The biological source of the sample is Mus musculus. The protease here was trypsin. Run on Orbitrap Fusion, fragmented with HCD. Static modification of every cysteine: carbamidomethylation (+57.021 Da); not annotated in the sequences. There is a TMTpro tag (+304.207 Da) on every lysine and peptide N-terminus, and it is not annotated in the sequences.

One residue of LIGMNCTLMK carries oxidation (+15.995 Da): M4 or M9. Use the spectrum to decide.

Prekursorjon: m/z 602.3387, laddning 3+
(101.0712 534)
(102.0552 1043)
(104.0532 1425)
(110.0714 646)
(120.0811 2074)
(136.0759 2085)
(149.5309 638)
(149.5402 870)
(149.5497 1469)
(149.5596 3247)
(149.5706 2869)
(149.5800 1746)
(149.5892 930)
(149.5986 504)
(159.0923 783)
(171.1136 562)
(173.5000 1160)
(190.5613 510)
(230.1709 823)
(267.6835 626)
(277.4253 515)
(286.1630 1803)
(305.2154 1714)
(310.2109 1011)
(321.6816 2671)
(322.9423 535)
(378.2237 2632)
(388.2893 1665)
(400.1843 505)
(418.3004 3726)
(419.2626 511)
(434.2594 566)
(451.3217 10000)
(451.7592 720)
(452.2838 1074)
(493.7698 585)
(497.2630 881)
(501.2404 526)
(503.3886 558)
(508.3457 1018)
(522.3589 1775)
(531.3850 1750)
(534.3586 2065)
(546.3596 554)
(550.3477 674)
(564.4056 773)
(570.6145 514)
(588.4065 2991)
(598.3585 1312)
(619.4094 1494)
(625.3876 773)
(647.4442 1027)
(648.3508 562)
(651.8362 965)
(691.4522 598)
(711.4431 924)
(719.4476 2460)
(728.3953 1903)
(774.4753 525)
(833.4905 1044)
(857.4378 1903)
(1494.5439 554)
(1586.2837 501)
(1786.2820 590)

The modification is on M9: LIGMNCTLM[Oxidation]K. Judged by y(2) at 598.3585, b(4) at 719.4476 and b(5) at 833.4905, the fit is to M9 and not to M4.

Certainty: almost certain, 99%
Fragment assignments: 451.3217 y(1) +K, 598.3585 y(2) +M[Oxidation], 711.4431 y(3) +L, 418.3004 b(1) +L, 531.3850 b(2) +I, 588.4065 b(3) +G, 719.4476 b(4) +M, 833.4905 b(5) +N, 534.3586 y(2)-64, 647.4442 y(3)-64, 503.3886 a(2), 691.4522 a(4), 104.0532 immonium M, 305.2154 whole tag